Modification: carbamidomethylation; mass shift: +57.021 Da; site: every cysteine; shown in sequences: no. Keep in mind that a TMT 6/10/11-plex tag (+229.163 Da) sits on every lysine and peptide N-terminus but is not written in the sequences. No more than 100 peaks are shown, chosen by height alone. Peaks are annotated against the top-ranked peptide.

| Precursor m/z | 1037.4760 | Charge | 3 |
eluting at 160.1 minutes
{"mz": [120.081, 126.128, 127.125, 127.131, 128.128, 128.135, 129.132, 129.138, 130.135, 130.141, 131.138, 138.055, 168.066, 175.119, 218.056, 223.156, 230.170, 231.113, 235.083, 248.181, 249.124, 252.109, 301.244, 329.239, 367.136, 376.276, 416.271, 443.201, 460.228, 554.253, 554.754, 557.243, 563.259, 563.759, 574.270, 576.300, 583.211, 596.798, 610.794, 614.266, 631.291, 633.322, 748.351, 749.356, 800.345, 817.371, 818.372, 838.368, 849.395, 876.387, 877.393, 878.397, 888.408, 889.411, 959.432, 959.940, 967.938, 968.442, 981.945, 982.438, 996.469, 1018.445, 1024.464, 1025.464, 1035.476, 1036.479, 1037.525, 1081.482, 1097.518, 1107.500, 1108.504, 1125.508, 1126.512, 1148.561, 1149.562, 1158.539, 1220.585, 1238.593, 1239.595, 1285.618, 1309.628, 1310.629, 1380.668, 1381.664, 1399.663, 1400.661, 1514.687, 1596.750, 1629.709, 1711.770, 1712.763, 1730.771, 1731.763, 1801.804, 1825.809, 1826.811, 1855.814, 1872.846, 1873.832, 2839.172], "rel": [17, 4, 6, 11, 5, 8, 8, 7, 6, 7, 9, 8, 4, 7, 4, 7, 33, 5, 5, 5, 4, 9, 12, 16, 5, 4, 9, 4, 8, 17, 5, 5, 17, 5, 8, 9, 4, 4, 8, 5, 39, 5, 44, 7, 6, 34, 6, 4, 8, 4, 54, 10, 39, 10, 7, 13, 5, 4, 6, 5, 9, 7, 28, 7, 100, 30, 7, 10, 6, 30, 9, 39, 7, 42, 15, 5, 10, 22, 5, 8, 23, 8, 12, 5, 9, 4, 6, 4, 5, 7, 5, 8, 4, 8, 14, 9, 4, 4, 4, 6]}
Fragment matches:
- y1, 175.119
- y5, 460.228
- y6, 574.270
- y7, 631.291
- y8, 817.371
- y9, 888.408
- y10, 1035.476
- y11, 1148.561
- y12, 1285.618
- y13, 1399.663
- y14, 1514.687
- y15, 1629.709
- y16, 1730.771
- y17, 1801.804
- y18, 1872.846
- b1, 329.239
- b2, 416.271
- b3, 576.300
- b4, 633.322
- b5, 748.351
- b6, 877.393
- b7, 1024.464
- b8, 1125.508
- b9, 1238.593
- b10, 1309.628
- b11, 1380.668
- b13, 1596.750
- b14, 1711.770
- b15, 1825.809
- b16^2+, 981.945
- y5-NH3, 443.201
- y6-NH3, 557.243
- y7-NH3, 614.266
- y8-NH3, 800.345
- y10-NH3, 1018.445
- y18-NH3, 1855.814
- b8-H2O, 1107.500
- b9-H2O, 1220.585
- a1, 301.244
- a6, 849.395
- a7, 996.469
- a8, 1097.518
- internal FT-H2O, 231.113
- internal FT, 249.124
- internal NH, 252.109
- internal DNH, 367.136
- immonium F, 120.081
- intact tag, 230.170
- tag reporter, 126.128
- tag reporter, 127.125
- tag reporter, 127.131
- tag reporter, 128.128
- tag reporter, 128.135
- tag reporter, 129.132
- tag reporter, 129.138
- tag reporter, 130.135
- tag reporter, 130.141
- tag reporter, 131.138
- b5 iso1, 749.356
- y8 iso1, 818.372
- b6 iso1, 878.397
- y9 iso1, 889.411
- b16^2+ iso1, 982.438
- b7 iso1, 1025.464
- y10 iso1, 1036.479
- b8-H2O iso1, 1108.504
- b8 iso1, 1126.512
- y11 iso1, 1149.562
- b9 iso1, 1239.595
- b10 iso1, 1310.629
- b11 iso1, 1381.664
- y13 iso1, 1400.661
- b14 iso1, 1712.763
- y16 iso1, 1731.763
- b15 iso1, 1826.811
Possible sequences: {"VSCGDEFTIAATDDNHIFAWGNGGNGR": "99%"}
Mass error: -2.9 ppm | Matched intensity: 86% | Protein match: Serine/threonine-protein kinase Nek9 (NEK9, Q8TD19) | Position in protein: 655-681 | Organism: Homo sapiens | Measured neutral mass: 3109.406 Da

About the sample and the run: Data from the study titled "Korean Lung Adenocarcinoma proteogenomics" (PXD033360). The sample was sourced from Homo sapiens. Sample details: material: lung tissue; clinical group: never-smoker lung adenocarcinoma without EGFR or ALK alteration; extract: tryptic peptides, high-pH reversed-phase fraction, global proteome; fraction: 8. The protease here was trypsin. Instrument: Q Exactive, HCD.